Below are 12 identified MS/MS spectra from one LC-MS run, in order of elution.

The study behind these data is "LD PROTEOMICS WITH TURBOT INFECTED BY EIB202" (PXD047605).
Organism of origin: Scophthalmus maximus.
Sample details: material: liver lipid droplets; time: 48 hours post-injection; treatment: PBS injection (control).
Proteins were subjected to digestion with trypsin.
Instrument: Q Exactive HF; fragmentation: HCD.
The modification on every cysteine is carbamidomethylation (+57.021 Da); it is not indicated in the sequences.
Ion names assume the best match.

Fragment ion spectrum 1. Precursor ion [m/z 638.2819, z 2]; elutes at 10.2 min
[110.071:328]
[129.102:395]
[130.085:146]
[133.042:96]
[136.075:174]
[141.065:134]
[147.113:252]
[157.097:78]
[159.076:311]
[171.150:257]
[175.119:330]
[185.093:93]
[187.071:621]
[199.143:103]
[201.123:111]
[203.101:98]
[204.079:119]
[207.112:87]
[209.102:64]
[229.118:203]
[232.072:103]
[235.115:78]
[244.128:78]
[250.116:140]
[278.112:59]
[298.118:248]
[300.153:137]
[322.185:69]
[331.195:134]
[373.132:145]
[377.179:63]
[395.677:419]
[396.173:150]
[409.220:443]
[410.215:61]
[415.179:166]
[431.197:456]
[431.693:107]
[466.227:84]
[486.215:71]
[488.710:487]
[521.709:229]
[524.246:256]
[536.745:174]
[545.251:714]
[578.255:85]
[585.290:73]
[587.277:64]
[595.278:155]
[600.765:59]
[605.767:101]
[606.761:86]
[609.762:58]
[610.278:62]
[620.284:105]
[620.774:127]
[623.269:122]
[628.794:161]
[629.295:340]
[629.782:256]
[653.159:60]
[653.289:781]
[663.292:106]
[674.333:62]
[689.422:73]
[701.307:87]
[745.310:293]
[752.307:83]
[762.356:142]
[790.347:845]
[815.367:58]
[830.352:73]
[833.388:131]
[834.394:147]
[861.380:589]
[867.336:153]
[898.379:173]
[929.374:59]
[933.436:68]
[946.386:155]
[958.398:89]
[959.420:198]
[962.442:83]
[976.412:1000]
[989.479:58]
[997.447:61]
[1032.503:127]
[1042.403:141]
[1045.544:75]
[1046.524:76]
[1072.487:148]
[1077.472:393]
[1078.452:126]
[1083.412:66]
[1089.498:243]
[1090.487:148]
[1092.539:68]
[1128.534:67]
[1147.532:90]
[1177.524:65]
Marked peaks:
y1 +R: 175.119
y2 +F: 322.185
y3 +S: 409.220
y4 +D: 524.246
y5 +E: 653.289
y6 +H: 790.347
y6^2: 395.677
y7 +A: 861.380
y7^2: 431.197
y8 +D: 976.412
y8^2: 488.710
y9 +I: 1089.498
y9^2: 545.251
y10^2 +E: 609.762
b2 +GE: 187.071
b3 +I: 300.153
b4 +D: 415.179
b5 +A: 486.215
b6 +H: 623.269
b7 +E: 752.307
b8 +D: 867.336
y8-H2O: 958.398
y9-NH3: 1072.487
y9-NH3^2: 536.745
y10-H2O^2: 600.765
a2: 159.076
a6: 595.278
prec-NH3^2: 629.782
internal-ID-CO: 201.123
internal-AH: 209.102
internal-ID: 229.118
imm H: 110.071
Sequence: GEIDAHEDSFR, 99%

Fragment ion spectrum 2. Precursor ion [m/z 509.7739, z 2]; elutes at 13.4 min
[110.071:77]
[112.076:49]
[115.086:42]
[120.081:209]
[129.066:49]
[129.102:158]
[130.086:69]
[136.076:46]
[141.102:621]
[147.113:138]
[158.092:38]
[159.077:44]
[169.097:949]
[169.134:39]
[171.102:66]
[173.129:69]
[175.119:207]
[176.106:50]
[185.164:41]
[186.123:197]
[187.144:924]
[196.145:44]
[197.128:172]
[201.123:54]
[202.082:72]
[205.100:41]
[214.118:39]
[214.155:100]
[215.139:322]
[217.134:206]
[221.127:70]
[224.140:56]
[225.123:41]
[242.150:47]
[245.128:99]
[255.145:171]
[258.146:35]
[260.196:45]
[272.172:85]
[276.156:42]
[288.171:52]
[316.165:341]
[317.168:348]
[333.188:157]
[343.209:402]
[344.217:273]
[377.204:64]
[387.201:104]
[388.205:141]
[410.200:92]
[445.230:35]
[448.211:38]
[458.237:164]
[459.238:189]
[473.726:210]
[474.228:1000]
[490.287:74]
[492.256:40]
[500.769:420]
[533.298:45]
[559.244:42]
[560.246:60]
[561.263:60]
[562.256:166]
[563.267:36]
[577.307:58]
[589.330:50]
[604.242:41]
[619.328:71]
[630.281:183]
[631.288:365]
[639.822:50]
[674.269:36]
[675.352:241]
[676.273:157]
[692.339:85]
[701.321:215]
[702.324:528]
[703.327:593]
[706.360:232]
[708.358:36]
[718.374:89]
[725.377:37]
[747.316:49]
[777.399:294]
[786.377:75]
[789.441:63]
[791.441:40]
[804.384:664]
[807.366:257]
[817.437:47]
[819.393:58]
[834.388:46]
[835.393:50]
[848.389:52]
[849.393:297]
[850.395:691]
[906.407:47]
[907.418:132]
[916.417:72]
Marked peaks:
y1 +K: 147.113
y2 +E: 276.156
y3 +T: 377.204
y4 +L: 490.287
y5 +E: 619.328
y6 +S: 706.360
y7 +A: 777.399
b2 +QL: 242.150
y1-H2O: 129.102
y1-NH3: 130.086
y2-H2O: 258.146
b2-H2O: 224.140
b2-NH3: 225.123
b7-H2O: 725.377
a2: 214.155
prec-H2O^2: 500.769
Sequence: QLASELTEK, 90%
Likely also present: TLELNDGTR (2+, m/z 509.76): y1 175.119, b2 215.139, y3 333.188, y4 448.211, y5 562.256, y7 804.384

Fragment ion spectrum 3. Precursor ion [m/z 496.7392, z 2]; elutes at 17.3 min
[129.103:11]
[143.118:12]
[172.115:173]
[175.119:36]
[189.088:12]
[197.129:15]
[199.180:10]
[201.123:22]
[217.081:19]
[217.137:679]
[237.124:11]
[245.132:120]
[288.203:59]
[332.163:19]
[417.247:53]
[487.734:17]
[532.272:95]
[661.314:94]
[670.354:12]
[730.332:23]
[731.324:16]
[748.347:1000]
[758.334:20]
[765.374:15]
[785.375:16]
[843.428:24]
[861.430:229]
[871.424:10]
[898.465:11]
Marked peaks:
y1 +R: 175.119
y2 +L: 288.203
y3 +E: 417.247
y4 +D: 532.272
y5 +E: 661.314
y6 +S: 748.347
y7 +L: 861.430
b2 +ML: 245.132
b3 +S: 332.163
y6-H2O: 730.332
y6-NH3: 731.324
a2: 217.137
prec-H2O^2: 487.734
internal-SE-CO: 189.088
internal-LS: 201.123
internal-SE: 217.081
Sequence: MLSEDELR, 99%

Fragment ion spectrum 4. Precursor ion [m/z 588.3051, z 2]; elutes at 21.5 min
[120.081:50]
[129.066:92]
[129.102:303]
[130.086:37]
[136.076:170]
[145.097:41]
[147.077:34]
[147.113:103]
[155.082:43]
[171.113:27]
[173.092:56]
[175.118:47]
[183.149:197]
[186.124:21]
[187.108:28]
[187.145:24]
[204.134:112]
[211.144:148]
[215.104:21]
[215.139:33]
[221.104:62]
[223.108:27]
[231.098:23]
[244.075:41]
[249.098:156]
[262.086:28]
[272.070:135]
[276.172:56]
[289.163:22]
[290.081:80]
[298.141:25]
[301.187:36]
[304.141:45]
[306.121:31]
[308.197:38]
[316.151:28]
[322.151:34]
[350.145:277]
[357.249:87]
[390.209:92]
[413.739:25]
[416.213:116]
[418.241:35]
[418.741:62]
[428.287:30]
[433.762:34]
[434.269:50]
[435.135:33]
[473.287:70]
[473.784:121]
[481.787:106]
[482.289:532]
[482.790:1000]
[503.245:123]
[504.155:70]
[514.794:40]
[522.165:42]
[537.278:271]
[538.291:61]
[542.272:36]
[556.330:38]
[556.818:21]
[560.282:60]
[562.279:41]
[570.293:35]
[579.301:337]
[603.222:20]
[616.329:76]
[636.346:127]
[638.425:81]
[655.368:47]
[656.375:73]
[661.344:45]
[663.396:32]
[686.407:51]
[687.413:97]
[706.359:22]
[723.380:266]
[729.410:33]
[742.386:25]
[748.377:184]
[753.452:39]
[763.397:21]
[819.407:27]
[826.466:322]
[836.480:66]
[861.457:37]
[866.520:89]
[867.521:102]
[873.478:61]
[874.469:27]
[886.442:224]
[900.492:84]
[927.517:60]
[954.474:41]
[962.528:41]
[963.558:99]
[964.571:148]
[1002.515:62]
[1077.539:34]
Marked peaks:
y1 +K: 147.113
y2 +G: 204.134
y4 +PD: 416.213
y5 +S: 503.245
y6 +L: 616.329
y7 +I: 729.410
y8 +P: 826.466
y8^2: 413.739
y9 +T: 927.517
b2 +(pyro)-QH: 249.098
b3 +T: 350.145
b5 +PI: 560.282
y1-H2O: 129.102
y1-NH3: 130.086
y2-H2O: 186.124
y2-NH3: 187.108
b5-H2O: 542.272
b7-H2O: 742.386
b9-H2O: 954.474
a2: 221.104
a3: 322.151
prec-H2O^2: 579.301
Sequence: (pyro)-QHTPILSPDGK, 99%
Likely also present: ECYSVFTNR (2+, m/z 588.26): y1 175.118, y2 289.163, b2 290.081, y3 390.209, y4 537.278, y5 636.346, y6 723.380, y7 886.442

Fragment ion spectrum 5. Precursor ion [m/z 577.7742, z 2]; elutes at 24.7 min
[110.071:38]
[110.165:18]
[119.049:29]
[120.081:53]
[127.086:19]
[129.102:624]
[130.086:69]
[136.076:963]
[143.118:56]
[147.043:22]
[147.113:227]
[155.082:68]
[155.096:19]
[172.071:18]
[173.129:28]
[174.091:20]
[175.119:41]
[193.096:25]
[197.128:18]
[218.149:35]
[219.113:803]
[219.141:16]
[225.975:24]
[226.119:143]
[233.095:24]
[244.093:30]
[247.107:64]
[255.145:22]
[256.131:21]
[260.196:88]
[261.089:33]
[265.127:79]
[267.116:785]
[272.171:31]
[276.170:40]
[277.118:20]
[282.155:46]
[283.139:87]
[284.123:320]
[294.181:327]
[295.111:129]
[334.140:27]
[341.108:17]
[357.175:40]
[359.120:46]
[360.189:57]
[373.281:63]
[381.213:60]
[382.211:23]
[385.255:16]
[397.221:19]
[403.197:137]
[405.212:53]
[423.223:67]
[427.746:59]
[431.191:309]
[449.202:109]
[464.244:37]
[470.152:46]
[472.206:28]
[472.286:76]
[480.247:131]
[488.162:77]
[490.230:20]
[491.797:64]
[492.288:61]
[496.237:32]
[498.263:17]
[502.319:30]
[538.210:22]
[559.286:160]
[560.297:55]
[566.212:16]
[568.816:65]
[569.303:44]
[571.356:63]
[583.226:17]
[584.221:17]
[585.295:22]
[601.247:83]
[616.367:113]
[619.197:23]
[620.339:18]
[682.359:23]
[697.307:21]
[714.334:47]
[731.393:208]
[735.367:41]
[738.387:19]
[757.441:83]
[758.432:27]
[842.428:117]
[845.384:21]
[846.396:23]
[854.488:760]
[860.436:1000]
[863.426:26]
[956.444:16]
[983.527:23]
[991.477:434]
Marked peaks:
y1 +K: 147.113
y2 +L: 260.196
y3 +L: 373.281
y4 +E: 502.319
y5 +N: 616.367
y6 +D: 731.393
y7 +E: 860.436
y8 +M: 991.477
y8^2: 496.237
b2 +YM: 295.111
y1-H2O: 129.102
y1-NH3: 130.086
y7-H2O: 842.428
a2: 267.116
internal-EDN-H2O: 341.108
internal-NEL: 357.175
internal-EDN: 359.120
internal-DNEL: 472.206
internal-EDNE: 488.162
imm Y: 136.076
Sequence: YMEDNELLK, 99%
Likely also present: GNKPWVSLPR (2+, m/z 577.33): b2 172.071, y1 175.119, y2 272.171, y3 385.255, b4 397.221, y4 472.286, y5 571.356, y6 757.441, y7 854.488

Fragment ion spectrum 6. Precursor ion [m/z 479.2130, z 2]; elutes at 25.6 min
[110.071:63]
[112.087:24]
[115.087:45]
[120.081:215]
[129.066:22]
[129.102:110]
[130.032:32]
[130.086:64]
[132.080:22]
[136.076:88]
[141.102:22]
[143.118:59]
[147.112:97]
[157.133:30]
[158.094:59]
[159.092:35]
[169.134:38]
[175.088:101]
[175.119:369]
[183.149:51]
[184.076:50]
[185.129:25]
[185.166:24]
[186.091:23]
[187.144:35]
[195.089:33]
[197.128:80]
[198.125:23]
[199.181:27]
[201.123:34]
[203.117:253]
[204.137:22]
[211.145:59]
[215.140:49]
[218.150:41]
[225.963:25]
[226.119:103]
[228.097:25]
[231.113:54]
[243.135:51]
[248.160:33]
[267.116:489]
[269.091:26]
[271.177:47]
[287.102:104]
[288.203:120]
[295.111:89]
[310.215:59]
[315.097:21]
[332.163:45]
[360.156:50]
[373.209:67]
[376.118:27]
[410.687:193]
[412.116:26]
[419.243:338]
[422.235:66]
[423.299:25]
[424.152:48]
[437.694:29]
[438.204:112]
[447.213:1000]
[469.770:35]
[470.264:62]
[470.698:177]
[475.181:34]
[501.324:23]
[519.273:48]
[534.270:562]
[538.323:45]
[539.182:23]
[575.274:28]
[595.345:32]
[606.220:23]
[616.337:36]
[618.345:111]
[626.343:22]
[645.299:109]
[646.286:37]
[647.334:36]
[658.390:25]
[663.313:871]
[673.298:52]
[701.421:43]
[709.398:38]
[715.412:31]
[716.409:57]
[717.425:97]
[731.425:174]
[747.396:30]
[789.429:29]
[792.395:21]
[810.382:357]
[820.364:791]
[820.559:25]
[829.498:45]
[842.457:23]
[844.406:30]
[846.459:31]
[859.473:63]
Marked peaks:
y1 +R: 175.119
y2 +I: 288.203
y3 +M: 419.243
y4 +D: 534.270
y5 +E: 663.313
y5^2: 332.163
y6 +F: 810.382
b2 +M(ox)F: 295.111
b3 +E: 424.152
b4 +D: 539.182
y1-NH3: 158.094
y2-NH3: 271.177
y5-H2O: 645.299
y5-NH3: 646.286
b2-CH4SO: 231.113
b3-CH4SO: 360.156
b4-CH4SO: 475.181
b5-CH4SO: 606.220
a2: 267.116
prec-CH4SO^2: 447.213
prec-NH3^2: 470.698
internal-EDM: 376.118
imm R-NH3: 112.087
imm F: 120.081
Sequence: M(ox)FEDMIR, 99%

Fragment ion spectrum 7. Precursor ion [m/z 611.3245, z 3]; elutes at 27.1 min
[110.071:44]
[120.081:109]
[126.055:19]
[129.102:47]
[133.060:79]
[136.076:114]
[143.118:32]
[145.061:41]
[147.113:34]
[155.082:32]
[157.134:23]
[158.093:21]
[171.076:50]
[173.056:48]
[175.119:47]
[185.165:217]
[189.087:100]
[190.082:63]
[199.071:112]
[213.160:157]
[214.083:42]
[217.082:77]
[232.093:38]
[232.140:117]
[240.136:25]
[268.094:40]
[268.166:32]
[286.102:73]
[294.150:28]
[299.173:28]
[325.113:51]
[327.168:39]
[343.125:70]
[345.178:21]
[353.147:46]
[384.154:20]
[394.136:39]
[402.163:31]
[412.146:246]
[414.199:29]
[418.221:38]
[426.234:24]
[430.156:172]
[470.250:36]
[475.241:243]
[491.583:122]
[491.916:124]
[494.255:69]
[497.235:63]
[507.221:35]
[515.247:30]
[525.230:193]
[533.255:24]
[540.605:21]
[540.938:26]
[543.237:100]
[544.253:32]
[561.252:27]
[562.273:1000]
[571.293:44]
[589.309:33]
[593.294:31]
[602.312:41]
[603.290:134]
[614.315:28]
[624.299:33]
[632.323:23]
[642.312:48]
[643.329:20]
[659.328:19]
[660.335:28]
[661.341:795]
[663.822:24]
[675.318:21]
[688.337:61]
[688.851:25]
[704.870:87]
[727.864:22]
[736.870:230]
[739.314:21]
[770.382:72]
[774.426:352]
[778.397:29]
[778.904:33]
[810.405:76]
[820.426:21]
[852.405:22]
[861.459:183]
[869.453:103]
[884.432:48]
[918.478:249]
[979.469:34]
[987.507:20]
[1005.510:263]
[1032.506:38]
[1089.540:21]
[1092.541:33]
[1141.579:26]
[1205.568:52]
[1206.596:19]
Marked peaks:
y1 +K: 147.113
y2 +M(ox): 294.150
y5 +HEV: 659.328
y7 +PQ: 884.432
y10 +PSH: 1205.568
y10^2: 603.290
y12^2 +GL: 688.337
y13^2 +P: 736.870
y13^3: 491.583
y14^2 +F: 810.405
y14^3: 540.605
b2 +VI: 213.160
y1-H2O: 129.102
y7-CH4SO: 820.426
y10-CH4SO: 1141.579
y10-CH4SO^2: 571.293
y13-CH4SO^2: 704.870
y13-H2O^2: 727.864
a2: 185.165
imm H: 110.071
imm F: 120.081
y13^3 isotope: 491.916
y14^3 isotope: 540.938
Sequence: VIFPGLPSHPQHEVM(ox)K, 90%
Likely also present: ESSGSLVSGWGR (2+, m/z 611.30): y1 175.119, b2 217.082, y2 232.140, y3 418.221, y4 475.241, b6 561.252, y5 562.273, y6 661.341, y7 774.426, y8 861.459, y9 918.478, y10 1005.510, y11 1092.541

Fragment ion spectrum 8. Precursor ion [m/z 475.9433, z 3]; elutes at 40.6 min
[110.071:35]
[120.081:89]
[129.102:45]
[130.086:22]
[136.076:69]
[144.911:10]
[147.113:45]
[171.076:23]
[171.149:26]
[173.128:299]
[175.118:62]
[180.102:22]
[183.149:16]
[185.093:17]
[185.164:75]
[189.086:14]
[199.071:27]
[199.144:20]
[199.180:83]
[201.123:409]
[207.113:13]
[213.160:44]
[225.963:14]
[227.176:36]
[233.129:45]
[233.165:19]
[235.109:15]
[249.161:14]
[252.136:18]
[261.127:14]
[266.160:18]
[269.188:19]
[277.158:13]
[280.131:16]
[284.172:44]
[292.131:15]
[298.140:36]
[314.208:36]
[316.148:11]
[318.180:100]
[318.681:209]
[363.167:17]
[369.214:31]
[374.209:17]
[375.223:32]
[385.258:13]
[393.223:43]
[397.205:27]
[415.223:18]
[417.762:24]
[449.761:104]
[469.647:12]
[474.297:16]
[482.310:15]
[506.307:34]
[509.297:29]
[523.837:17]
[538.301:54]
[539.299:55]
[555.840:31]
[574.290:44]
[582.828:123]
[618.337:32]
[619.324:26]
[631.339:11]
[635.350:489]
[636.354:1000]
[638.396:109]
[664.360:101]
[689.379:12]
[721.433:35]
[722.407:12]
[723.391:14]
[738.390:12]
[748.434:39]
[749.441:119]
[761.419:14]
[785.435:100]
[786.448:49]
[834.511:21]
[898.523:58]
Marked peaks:
y1 +K: 147.113
y2 +H: 284.172
y6: 638.396
y7 +M(ox): 785.435
y7^2: 393.223
y8 +I: 898.523
y8^2: 449.761
y9^2 +I: 506.307
y10^2 +V: 555.840
b3 +ESV: 316.148
b4 +V: 415.223
y1-H2O: 129.102
y1-NH3: 130.086
y2-H2O: 266.160
y7-CH4SO: 721.433
y8-CH4SO^2: 417.762
y10-CH4SO^2: 523.837
b2-H2O: 199.071
b3-H2O: 298.140
b4-H2O: 397.205
a2: 189.086
imm H: 110.071
Sequence: ESVVIIM(ox)GALIHK, 90%

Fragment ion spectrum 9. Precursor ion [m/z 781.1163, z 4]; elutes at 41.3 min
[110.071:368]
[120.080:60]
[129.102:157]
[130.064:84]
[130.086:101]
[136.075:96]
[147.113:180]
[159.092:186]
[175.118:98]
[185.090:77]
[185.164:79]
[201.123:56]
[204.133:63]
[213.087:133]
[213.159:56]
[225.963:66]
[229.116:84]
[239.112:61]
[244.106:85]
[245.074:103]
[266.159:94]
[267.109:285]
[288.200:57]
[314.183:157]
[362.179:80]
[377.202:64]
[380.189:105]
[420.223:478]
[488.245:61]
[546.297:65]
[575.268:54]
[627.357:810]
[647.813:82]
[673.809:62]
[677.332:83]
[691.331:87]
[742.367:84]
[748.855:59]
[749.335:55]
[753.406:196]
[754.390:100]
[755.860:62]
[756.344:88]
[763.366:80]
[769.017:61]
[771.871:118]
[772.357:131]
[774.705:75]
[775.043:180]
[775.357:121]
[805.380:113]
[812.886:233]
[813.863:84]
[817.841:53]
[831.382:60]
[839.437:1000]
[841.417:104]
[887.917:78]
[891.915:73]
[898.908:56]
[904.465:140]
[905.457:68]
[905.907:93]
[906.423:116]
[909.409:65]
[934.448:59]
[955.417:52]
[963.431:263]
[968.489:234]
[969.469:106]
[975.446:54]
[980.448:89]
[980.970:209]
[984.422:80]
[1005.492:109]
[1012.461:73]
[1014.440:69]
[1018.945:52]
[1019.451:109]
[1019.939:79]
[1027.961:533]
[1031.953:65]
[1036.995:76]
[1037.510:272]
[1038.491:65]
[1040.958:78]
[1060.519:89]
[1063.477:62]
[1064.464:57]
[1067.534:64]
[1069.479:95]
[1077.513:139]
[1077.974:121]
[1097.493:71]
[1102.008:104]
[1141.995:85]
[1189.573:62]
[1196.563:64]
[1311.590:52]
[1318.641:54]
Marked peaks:
y1 +R: 175.118
y2 +L: 288.200
y5 +PNQ: 627.357
y5^2: 314.183
y7 +PD: 839.437
y7^2: 420.223
y8 +E: 968.489
y9 +V: 1067.534
b2 +HK: 266.159
b7: 753.406
b7^2: 377.202
b12^2: 647.813
b13^2 +S: 691.331
b14^2 +E: 755.860
b15^2 +N: 812.886
b16^2 +W: 905.907
b17^2 +D: 963.431
b18^2 +E: 1027.961
b20^2 +VE: 1141.995
b18-H2O^2: 1018.945
b18-NH3^2: 1019.451
internal-PD-CO: 185.090
internal-LS: 201.123
internal-PD: 213.087
internal-EV: 229.116
internal-DE: 245.074
internal-PFTAA: 488.245
imm H: 110.071
imm F: 120.080
imm W: 159.092
Sequence: HKPFTAAPCGNLSENWDEVEPDPNQLR, 98%

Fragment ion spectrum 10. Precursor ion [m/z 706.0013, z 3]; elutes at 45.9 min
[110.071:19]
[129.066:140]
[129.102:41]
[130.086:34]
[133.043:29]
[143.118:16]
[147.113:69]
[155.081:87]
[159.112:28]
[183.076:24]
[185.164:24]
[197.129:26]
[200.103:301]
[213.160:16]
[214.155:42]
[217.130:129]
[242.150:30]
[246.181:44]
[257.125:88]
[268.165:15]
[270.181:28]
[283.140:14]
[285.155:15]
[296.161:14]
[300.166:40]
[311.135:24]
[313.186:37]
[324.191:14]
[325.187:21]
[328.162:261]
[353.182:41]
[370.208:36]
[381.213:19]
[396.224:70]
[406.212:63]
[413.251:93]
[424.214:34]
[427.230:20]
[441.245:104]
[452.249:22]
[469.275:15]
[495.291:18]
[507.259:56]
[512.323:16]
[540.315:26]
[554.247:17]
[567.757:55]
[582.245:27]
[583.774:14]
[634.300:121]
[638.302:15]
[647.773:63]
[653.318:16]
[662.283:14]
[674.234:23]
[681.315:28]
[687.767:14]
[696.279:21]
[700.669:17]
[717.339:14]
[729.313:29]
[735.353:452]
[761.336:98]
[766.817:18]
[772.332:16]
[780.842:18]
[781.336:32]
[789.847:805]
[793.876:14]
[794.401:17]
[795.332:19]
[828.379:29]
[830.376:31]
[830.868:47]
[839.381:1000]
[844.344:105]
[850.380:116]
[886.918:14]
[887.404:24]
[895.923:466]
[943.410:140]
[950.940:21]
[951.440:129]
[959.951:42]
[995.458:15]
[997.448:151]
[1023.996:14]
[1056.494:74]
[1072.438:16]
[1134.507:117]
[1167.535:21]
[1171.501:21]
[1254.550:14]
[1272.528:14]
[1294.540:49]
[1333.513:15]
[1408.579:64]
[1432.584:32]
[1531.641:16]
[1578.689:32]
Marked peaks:
y1 +K: 147.113
y2 +V: 246.181
y3 +C: 406.212
y4 +T: 507.259
y8: 995.458
b2 +AG: 129.066
b3 +A: 200.103
b4 +Q: 328.162
b5 +I: 441.245
b6 +V: 540.315
y1-H2O: 129.102
y1-NH3: 130.086
y7-H2O: 830.376
b4-NH3: 311.135
a4: 300.166
a5: 413.251
a6: 512.323
imm H: 110.071
imm C(cam): 133.043
Sequence: AGAQIVGINCHFDPETCVK, 99%

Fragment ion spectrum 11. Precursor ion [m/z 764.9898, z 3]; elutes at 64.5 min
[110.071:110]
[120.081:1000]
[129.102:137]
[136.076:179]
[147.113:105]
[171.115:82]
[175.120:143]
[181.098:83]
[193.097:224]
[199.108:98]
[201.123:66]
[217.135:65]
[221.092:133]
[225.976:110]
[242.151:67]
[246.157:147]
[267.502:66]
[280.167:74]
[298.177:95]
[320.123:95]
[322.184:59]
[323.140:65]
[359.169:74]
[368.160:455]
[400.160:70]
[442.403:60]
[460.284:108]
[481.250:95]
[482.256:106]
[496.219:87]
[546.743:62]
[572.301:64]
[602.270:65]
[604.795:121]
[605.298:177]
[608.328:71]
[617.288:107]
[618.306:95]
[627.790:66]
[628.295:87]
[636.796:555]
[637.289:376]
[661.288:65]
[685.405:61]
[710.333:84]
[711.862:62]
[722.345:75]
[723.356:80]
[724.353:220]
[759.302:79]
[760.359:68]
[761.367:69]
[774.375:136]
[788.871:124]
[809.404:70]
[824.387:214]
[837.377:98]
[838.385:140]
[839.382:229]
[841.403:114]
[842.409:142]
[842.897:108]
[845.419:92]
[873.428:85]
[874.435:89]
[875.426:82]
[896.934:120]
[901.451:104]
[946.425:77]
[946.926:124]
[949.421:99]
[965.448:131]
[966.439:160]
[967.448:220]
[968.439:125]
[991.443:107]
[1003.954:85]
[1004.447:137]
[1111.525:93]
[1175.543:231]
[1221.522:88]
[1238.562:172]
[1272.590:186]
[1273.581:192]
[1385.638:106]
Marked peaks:
y1 +R: 175.120
y6: 824.387
y8^2 +HM: 546.743
y9 +E: 1221.522
y11^2 +LL: 724.353
y12^2 +E: 788.871
y15^2 +DEA: 946.425
imm H: 110.071
imm Y: 136.076
y15^2 isotope: 946.926
Sequence: GGGDDDEAELLEHMEEDLYR, 90%

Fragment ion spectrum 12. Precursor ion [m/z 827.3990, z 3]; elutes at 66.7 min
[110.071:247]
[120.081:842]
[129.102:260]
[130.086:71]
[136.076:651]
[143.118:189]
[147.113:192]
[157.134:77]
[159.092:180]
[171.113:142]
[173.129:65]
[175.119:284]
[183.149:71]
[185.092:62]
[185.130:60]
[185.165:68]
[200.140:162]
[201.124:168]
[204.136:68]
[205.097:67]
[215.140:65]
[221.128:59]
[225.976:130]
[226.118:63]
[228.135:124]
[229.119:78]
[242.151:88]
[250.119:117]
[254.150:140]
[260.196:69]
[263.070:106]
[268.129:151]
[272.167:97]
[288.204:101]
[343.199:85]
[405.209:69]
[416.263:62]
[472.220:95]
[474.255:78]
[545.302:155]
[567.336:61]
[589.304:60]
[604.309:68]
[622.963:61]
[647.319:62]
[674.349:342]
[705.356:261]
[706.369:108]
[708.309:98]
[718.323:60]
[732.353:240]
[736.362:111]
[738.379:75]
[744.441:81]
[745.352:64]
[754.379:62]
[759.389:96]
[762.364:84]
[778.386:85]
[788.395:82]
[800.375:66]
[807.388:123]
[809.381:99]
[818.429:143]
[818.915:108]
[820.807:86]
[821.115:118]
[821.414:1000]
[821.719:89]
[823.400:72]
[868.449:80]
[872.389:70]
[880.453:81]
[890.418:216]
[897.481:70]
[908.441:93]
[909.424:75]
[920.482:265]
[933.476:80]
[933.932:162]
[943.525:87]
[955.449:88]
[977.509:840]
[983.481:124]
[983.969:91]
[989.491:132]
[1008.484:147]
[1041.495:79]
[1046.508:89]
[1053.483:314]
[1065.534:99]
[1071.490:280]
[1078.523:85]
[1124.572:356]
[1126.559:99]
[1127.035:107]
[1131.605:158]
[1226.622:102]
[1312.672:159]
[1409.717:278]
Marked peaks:
y1 +R: 175.119
y2 +I: 288.204
y3 +Q: 416.263
y4 +E: 545.302
y5 +E: 674.349
y6 +F: 821.414
y7 +V: 920.482
y8 +G: 977.509
y9 +F: 1124.572
y11 +ST: 1312.672
y12 +P: 1409.717
y12^2: 705.356
b4: 343.199
b7 +AM(ox)M(ox): 708.309
b8 +V: 807.388
b10 +TY: 1071.490
y10-H2O^2: 604.309
y13-NH3^2: 778.386
b3-H2O: 254.150
b9-H2O: 890.418
b10-H2O: 1053.483
prec-NH3^3: 821.719
internal-LA-CO: 157.134
internal-SL-CO: 173.129
internal-PS: 185.092
internal-LA: 185.130
internal-SL: 201.124
internal-FG: 205.097
internal-QI: 242.151
internal-PSTFGV: 589.304
imm F: 120.081
imm Y: 136.076
Sequence: ASLAAM(ox)M(ox)VTYPSTFGVFEEQIR, 99%